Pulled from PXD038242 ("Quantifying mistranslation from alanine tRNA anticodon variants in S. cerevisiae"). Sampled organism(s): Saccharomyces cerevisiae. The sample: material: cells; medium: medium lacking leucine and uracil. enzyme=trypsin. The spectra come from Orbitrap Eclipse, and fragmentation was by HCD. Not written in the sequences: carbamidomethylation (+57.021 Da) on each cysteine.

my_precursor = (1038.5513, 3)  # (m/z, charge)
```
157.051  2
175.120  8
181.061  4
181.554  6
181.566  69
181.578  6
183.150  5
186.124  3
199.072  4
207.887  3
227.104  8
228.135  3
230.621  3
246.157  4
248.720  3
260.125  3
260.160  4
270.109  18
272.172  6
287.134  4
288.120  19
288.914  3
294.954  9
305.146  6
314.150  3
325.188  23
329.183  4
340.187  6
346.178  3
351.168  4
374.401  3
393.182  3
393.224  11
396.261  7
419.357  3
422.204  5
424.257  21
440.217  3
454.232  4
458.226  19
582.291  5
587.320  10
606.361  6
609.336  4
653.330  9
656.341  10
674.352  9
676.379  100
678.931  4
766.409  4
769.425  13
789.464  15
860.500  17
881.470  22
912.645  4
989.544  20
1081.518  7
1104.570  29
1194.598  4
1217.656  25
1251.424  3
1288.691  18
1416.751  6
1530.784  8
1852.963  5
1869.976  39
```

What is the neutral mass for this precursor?
3112.632 Da, the result of (m/z minus 1.00728) times 3.

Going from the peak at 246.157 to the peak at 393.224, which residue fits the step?
Here the gap is 147.067, a match for phenylalanine (F) with its residue mass of 147.068.

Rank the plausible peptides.
* (ac)-SSAK(ac)PINVYSIPELNQALDEALPSVFAR (confidence 99%)

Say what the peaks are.
175.120 y1+
246.157 y2+
393.224 y3+
676.379 y6+
789.464 y7+
860.500 y8+
989.544 y9+
1104.570 y10+
1217.656 y11+
609.336 y11++
1288.691 y12+
1416.751 y13+
1530.784 y14+
1869.976 y17+
288.120 b3+
458.226 b4+
881.470 b8+
1852.963 y17-NH3+
199.072 b2-H2O+
270.109 b3-H2O+
440.217 b4-H2O+
260.125 a3+
227.104 int. PE
228.135 int. IN
325.188 int. PIN
329.183 int. SAK(ac)
340.187 int. IPE
424.257 int. PINV
454.232 int. PELN
582.291 int. PELNQ
587.320 int. PINVY
653.330 int. PELNQA
674.352 int. PINVYS